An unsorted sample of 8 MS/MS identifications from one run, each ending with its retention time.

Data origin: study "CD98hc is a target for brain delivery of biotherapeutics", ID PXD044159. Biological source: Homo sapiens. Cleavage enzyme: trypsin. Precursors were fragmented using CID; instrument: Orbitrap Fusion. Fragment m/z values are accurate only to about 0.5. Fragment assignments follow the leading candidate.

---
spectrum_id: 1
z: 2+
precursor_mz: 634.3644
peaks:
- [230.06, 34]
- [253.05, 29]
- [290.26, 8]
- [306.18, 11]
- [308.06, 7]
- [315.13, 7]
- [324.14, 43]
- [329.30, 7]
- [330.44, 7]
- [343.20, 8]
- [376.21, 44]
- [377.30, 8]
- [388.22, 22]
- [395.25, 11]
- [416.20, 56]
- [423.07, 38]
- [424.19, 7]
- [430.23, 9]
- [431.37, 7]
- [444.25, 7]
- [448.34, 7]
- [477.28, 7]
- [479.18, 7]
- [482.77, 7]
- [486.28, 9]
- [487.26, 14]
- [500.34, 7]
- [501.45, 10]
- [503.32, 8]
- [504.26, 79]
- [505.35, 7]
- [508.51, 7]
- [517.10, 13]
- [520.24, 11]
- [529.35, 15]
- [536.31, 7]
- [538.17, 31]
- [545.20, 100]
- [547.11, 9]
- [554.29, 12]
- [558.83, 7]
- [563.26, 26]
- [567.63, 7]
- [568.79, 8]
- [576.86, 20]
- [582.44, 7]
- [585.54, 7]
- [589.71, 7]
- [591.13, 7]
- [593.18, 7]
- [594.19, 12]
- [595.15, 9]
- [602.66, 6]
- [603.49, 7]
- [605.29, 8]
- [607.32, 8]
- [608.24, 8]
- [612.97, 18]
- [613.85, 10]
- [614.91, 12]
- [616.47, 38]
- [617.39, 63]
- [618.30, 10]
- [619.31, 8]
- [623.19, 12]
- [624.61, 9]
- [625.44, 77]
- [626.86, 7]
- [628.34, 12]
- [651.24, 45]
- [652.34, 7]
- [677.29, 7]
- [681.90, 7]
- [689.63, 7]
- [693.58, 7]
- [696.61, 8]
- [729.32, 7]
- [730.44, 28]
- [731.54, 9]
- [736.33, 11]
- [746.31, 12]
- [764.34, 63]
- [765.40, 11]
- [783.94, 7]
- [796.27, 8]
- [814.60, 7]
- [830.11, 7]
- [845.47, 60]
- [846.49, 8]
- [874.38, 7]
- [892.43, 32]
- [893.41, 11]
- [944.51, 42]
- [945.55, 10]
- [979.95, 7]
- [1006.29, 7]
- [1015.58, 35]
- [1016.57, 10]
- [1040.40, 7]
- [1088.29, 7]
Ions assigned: [(376.21, "y1 +K[+229.1629]"), (504.26, "y2 +Q"), (617.39, "y3 +I"), (730.44, "y4 +L"), (845.47, "y5 +D"), (944.51, "y6 +V"), (1015.58, "y7 +A"), (576.86, "y8^2 +H"), (253.05, "b2 +DH"), (324.14, "b3 +A"), (423.07, "b4 +V"), (538.17, "b5 +D"), (651.24, "b6 +L"), (764.34, "b7 +I"), (892.43, "b8 +Q"), (486.28, "y2-H2O"), (487.26, "y2-NH3"), (520.24, "b5-H2O"), (746.31, "b7-H2O"), (874.38, "b8-H2O"), (736.33, "a7"), (625.44, "prec-H2O^2"), (377.30, "y1 iso1"), (424.19, "b4 iso1"), (505.35, "y2 iso1"), (618.30, "y3 iso1"), (652.34, "b6 iso1"), (731.54, "y4 iso1"), (765.40, "b7 iso1"), (846.49, "y5 iso1"), (893.41, "b8 iso1"), (945.55, "y6 iso1"), (1016.57, "y7 iso1")]
Assignment: DHAVDLIQK[+229.1629] (almost certain)
Eluted at 53.4 min

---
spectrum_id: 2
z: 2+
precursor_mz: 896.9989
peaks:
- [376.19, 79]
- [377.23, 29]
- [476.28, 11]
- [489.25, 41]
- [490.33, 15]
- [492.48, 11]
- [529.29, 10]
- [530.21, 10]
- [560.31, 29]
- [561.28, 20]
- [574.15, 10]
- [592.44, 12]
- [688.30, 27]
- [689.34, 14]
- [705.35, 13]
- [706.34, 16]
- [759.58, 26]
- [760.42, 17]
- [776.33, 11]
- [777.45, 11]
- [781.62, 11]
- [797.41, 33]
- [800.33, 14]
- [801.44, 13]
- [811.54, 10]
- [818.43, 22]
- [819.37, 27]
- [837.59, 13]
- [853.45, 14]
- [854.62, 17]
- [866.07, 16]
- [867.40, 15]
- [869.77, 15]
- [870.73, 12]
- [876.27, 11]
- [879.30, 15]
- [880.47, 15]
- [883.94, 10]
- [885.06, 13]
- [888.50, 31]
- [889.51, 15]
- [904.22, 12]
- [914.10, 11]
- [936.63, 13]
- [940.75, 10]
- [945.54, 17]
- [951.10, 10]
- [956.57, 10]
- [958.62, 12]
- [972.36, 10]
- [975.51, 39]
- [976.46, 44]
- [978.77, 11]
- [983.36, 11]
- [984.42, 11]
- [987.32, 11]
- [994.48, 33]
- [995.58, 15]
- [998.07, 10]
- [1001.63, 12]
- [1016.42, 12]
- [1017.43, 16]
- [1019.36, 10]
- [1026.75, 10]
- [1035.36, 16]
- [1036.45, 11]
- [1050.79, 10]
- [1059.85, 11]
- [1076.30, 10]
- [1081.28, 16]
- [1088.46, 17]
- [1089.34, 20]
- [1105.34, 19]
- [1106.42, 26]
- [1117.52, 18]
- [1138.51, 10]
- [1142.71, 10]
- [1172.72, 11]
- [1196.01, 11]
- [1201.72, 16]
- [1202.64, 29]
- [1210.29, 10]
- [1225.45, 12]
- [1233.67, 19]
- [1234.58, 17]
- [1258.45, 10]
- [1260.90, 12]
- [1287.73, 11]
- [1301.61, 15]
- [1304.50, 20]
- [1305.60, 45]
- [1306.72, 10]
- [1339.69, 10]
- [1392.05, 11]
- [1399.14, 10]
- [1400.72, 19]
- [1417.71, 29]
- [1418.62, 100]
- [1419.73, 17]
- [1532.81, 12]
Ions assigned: [(376.19, "y1 +K[+229.1629]"), (489.25, "y2 +I"), (560.31, "y3 +A"), (688.30, "y4 +Q"), (759.58, "y5 +A"), (975.51, "y7 +SE"), (1088.46, "y8 +I"), (1201.72, "y9 +L"), (705.35, "b6"), (818.43, "b7 +I"), (1105.34, "b10 +SEA"), (1233.67, "b11 +Q"), (1304.50, "b12 +A"), (1417.71, "b13 +I"), (574.15, "b5-H2O"), (800.33, "b7-H2O"), (1016.42, "b9-H2O"), (1400.72, "b13-NH3"), (377.23, "y1 iso1"), (490.33, "y2 iso1"), (689.34, "y4 iso1"), (1234.58, "b11 iso1")]
Assignment: EEYAVLISEAQAIK[+229.1629] (almost certain)
Eluted at 136.2 min

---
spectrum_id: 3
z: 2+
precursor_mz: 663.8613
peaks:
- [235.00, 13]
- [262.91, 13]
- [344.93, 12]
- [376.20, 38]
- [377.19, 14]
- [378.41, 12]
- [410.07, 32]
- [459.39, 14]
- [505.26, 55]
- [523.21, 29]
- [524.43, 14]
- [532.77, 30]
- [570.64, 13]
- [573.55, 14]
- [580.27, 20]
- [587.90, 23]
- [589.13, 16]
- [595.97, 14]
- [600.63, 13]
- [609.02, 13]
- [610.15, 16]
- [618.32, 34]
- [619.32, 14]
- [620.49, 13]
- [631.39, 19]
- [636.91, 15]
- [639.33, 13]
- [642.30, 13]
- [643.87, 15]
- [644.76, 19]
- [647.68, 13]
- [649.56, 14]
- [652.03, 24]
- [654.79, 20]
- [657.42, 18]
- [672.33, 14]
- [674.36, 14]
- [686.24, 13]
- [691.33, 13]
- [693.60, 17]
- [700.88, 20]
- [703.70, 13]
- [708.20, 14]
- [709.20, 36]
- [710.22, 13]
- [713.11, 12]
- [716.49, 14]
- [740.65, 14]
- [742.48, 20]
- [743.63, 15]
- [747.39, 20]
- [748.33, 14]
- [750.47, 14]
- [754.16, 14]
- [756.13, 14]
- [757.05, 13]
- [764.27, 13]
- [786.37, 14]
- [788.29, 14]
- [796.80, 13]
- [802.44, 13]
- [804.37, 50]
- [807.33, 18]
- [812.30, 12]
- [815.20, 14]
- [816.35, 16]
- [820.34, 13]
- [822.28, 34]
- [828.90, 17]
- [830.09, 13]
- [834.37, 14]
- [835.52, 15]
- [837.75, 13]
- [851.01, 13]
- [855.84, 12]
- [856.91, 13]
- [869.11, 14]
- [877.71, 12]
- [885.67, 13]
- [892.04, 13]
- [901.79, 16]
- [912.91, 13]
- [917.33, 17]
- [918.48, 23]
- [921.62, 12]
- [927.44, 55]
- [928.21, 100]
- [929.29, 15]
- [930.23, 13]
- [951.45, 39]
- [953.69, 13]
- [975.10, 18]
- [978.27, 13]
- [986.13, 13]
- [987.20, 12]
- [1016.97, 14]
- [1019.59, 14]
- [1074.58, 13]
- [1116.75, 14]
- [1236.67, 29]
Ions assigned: [(376.20, "y1 +K[+229.1629]"), (505.26, "y2 +E"), (618.32, "y3 +L"), (747.39, "y4 +E"), (804.37, "y5 +G"), (459.39, "y6^2 +L"), (532.77, "y7^2 +F"), (410.07, "b3 +DFF"), (523.21, "b4 +L"), (580.27, "b5 +G"), (709.20, "b6 +E"), (822.28, "b7 +L"), (951.45, "b8 +E"), (786.37, "y5-H2O"), (235.00, "a2"), (654.79, "prec-H2O^2"), (619.32, "y3 iso1"), (710.22, "b6 iso1")]
Assignment: DFFLGELEK[+229.1629] (almost certain)
Eluted at 145.9 min

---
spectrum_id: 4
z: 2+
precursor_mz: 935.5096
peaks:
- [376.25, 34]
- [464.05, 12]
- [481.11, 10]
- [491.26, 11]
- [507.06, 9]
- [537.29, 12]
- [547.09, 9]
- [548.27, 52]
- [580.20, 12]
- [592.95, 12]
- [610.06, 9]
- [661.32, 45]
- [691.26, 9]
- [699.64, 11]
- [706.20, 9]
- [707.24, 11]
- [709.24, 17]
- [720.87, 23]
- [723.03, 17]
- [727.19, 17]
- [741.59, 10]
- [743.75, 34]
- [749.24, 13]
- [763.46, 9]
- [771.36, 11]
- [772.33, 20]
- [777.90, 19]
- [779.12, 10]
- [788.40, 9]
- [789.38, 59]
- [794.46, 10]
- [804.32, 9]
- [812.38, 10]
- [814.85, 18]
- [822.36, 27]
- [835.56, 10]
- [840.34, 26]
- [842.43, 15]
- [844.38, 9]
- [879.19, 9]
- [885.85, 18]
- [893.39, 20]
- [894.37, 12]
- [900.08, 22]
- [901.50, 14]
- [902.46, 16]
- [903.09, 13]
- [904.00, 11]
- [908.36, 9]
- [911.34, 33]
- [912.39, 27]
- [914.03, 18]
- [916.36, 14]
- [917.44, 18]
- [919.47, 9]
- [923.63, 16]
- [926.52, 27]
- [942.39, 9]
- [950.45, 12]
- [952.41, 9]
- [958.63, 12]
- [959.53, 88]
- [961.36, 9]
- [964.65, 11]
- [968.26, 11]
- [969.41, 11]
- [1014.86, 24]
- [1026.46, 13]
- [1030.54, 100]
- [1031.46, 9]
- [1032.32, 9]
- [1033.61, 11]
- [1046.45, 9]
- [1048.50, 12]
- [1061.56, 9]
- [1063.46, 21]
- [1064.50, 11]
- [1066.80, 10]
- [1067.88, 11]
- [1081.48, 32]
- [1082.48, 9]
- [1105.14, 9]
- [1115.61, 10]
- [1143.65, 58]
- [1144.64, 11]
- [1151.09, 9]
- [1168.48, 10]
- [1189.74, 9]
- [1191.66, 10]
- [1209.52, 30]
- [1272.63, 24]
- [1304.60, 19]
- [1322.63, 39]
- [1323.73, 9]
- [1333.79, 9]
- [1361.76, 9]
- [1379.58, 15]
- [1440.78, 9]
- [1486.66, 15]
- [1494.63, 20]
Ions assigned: [(376.25, "y1 +K[+229.1629]"), (491.26, "y2 +D"), (548.27, "y3 +G"), (661.32, "y4 +I"), (789.38, "y5 +Q"), (902.46, "y6 +L"), (959.53, "y7 +G"), (1030.54, "y8 +A"), (1143.65, "y9 +I"), (1272.63, "y10 +E"), (1440.78, "y12 +PA"), (720.87, "y12^2"), (777.90, "y14^2 +GG"), (842.43, "y15^2 +E"), (727.19, "b8"), (840.34, "b9 +I"), (911.34, "b10 +A"), (1081.48, "b12 +GL"), (1209.52, "b13 +Q"), (1322.63, "b14 +I"), (1379.58, "b15 +G"), (1494.63, "b16 +D"), (771.36, "y5-H2O"), (772.33, "y5-NH3"), (580.20, "b7-H2O"), (709.24, "b8-H2O"), (822.36, "b9-H2O"), (893.39, "b10-H2O"), (1063.46, "b12-H2O"), (1304.60, "b14-H2O"), (926.52, "prec-H2O^2"), (894.37, "b10-H2O iso1"), (1031.46, "y8 iso1"), (1064.50, "b12-H2O iso1"), (1082.48, "b12 iso1"), (1144.64, "y9 iso1"), (1323.73, "b14 iso1")]
Assignment: VSEGGPAEIAGLQIGDK[+229.1629] (almost certain)
Eluted at 111.3 min

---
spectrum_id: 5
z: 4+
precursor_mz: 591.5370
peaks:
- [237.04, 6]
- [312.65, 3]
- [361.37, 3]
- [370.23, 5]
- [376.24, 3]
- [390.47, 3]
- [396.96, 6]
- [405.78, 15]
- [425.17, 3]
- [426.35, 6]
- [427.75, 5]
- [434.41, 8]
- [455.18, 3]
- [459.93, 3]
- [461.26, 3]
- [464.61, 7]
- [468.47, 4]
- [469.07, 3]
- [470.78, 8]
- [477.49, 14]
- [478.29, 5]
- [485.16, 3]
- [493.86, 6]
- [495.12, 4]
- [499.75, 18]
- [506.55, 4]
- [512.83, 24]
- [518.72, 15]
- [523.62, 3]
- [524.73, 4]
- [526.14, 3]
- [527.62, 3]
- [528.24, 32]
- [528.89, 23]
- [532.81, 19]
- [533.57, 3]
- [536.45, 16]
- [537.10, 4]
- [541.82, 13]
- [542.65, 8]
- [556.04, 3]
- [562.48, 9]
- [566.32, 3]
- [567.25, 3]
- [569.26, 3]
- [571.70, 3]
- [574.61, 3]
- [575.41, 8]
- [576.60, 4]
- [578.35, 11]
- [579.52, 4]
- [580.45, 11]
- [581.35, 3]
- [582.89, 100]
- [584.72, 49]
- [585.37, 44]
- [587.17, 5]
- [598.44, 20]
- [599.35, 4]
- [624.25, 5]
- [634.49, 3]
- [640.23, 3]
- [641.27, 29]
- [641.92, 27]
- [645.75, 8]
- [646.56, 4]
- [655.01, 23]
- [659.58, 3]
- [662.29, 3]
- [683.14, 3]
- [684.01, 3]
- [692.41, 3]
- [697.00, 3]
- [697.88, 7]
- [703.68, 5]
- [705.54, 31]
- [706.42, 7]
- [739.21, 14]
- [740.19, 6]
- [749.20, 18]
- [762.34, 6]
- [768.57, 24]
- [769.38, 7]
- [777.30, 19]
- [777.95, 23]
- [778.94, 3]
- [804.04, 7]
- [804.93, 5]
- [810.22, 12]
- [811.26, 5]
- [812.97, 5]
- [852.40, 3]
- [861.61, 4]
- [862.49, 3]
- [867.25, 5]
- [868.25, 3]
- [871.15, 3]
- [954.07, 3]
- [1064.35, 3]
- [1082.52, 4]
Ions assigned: [(739.21, "y6"), (705.54, "y12^2"), (477.49, "b9^2"), (528.24, "b10^2 +T"), (584.72, "b11^2 +L"), (641.27, "b12^2 +L"), (518.72, "b10-H2O^2"), (740.19, "y6 iso1")]
Assignment: ADC[+57.0215]SVLGLHTLLALC[+57.0215]SPGC[+57.0215]YR (highly likely)
Eluted at 107.3 min

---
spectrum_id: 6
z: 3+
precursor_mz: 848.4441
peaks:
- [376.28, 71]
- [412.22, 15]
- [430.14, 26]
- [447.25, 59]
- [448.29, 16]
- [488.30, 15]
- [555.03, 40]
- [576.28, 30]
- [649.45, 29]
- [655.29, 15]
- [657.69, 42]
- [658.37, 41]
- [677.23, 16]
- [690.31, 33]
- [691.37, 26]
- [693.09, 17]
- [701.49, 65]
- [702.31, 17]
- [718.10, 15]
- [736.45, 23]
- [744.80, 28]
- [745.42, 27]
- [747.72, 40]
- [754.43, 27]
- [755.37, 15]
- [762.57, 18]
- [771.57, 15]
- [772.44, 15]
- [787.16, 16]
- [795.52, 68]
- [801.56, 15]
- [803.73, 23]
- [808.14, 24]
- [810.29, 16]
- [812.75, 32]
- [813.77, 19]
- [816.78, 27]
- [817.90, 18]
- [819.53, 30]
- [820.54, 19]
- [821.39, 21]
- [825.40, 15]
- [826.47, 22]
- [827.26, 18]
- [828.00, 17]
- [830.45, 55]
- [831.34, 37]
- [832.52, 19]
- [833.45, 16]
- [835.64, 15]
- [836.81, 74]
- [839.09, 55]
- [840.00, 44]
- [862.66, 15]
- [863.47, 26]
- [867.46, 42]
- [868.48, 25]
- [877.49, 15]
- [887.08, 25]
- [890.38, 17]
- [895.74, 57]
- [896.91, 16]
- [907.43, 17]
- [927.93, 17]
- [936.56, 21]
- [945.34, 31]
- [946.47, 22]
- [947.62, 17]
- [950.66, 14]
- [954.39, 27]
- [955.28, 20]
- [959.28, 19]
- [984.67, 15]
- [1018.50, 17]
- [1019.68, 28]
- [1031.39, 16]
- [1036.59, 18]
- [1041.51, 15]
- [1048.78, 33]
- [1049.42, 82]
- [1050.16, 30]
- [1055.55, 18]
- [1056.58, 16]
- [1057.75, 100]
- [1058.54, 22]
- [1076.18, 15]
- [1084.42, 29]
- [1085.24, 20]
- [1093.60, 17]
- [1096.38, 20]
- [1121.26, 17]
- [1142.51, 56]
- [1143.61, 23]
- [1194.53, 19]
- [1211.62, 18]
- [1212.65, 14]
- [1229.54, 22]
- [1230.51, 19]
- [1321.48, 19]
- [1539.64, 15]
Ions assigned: [(376.28, "y1 +K[+229.1629]"), (447.25, "y2 +A"), (576.28, "y3 +E"), (690.31, "y4 +N"), (819.53, "y5 +E"), (890.38, "y6 +A"), (1018.50, "y7 +Q"), (657.69, "y10^2 +PAQ"), (701.49, "y11^2 +S"), (744.80, "y12^2 +S"), (795.52, "y13^2 +T"), (839.09, "y14^2 +S"), (895.74, "y15^2 +L"), (945.34, "y16^2 +V"), (1057.75, "y18^2 +PQ"), (430.14, "b5"), (655.29, "b7 +PQ"), (867.46, "b9 +VL"), (954.39, "b10 +S"), (1055.55, "b11 +T"), (1142.51, "b12 +S"), (1229.54, "b13 +S"), (927.93, "b19^2"), (984.67, "b20^2 +N"), (1049.42, "b21^2 +E"), (1211.62, "b13-H2O"), (754.43, "b8 or b16-H2O^2"), (448.29, "y2 iso1"), (820.54, "y5 iso1"), (868.48, "b9 iso1"), (955.28, "b10 iso1"), (1212.65, "b13-H2O iso1"), (1230.51, "b13 iso1")]
Assignment: LGSTAPQVLSTSSPAQQAENEAK[+229.1629] (almost certain)
Eluted at 79.2 min

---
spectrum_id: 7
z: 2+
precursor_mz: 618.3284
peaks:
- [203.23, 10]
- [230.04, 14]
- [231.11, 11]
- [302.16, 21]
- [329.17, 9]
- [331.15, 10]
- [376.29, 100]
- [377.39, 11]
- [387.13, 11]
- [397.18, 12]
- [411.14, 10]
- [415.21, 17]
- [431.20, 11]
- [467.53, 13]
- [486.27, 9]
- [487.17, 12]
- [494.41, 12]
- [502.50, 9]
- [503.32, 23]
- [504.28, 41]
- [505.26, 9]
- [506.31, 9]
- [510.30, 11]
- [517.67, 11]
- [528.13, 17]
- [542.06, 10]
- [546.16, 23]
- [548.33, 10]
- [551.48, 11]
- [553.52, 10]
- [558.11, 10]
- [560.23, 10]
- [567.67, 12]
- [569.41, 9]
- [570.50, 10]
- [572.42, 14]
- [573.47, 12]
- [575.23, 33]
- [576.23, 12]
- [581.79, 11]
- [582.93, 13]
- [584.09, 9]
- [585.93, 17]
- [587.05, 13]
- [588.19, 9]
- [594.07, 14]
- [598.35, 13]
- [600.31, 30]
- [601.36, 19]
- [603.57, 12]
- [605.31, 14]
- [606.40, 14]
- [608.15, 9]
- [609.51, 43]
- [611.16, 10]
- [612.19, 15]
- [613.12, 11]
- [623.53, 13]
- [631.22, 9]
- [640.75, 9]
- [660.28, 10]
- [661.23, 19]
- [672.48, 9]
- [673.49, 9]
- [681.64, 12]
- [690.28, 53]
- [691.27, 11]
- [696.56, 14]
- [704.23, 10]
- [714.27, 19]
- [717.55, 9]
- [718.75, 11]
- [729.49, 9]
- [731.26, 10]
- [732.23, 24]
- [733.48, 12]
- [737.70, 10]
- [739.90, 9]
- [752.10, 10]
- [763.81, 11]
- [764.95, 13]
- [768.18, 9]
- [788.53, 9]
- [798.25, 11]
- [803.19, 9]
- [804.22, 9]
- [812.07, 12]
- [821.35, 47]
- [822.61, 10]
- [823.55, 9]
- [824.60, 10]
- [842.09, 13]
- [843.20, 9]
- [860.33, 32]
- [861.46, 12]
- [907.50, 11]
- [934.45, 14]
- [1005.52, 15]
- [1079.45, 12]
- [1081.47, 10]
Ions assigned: [(376.29, "y1 +K[+229.1629]"), (504.28, "y2 +Q"), (575.23, "y3 +A"), (690.28, "y4 +D"), (821.35, "y5 +M"), (934.45, "y6 +L"), (1005.52, "y7 +A"), (302.16, "b3 +TEA"), (415.21, "b4 +L"), (546.16, "b5 +M"), (661.23, "b6 +D"), (732.23, "b7 +A"), (860.33, "b8 +Q"), (486.27, "y2-H2O"), (397.18, "b4-H2O"), (714.27, "b7-H2O"), (609.51, "prec-H2O^2"), (377.39, "y1 iso1"), (505.26, "y2 iso1"), (576.23, "y3 iso1"), (691.27, "y4 iso1"), (861.46, "b8 iso1")]
Assignment: TEALMDAQK[+229.1629] (almost certain)
Eluted at 41.4 min

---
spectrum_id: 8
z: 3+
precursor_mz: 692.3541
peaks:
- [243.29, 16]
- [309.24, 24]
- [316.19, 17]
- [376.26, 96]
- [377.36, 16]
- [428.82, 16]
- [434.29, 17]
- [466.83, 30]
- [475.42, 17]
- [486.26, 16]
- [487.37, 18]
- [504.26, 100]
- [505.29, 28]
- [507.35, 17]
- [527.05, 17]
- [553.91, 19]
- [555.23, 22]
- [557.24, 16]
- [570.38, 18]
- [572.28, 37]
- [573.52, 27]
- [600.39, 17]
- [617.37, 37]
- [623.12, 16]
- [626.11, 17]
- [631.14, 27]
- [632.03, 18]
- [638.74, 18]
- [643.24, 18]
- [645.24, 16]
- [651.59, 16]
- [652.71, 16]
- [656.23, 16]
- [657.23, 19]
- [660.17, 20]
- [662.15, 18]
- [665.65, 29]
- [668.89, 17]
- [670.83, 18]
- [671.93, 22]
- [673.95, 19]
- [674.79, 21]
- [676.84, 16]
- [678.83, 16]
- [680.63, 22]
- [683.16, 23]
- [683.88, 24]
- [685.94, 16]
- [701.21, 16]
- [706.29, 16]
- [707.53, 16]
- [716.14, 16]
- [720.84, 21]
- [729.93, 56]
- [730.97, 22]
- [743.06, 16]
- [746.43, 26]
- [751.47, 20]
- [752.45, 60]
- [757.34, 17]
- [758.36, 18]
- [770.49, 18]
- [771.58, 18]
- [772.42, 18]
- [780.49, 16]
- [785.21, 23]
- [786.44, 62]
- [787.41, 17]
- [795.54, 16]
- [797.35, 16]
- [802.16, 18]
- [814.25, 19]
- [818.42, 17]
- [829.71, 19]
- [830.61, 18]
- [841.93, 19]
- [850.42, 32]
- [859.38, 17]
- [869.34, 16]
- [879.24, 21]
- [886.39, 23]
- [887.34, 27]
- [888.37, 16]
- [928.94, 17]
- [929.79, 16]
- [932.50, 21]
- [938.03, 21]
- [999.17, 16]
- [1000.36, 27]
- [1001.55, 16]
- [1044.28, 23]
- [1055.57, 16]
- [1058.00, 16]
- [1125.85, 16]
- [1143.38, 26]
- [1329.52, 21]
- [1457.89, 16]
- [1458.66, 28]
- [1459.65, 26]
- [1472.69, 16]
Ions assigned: [(376.26, "y1 +K[+229.1629]"), (504.26, "y2 +Q"), (617.37, "y3 +L"), (746.43, "y4 +E"), (932.50, "y5 +W"), (752.45, "y10^2"), (802.16, "y11^2 +V"), (938.03, "y14^2 +NTG"), (701.21, "b7"), (1143.38, "b11"), (1329.52, "b12 +W"), (1458.66, "b13 +E"), (729.93, "b13^2"), (786.44, "b14^2 +L"), (850.42, "b15^2 +Q"), (486.26, "y2-H2O"), (600.39, "y3-NH3"), (555.23, "b6-NH3"), (572.28, "b6 or b11^2"), (377.36, "y1 iso1"), (505.29, "y2 iso1"), (1459.65, "b13 iso1")]
Assignment: AENTGVELDDVWELQK[+229.1629] (almost certain)
Eluted at 136.9 min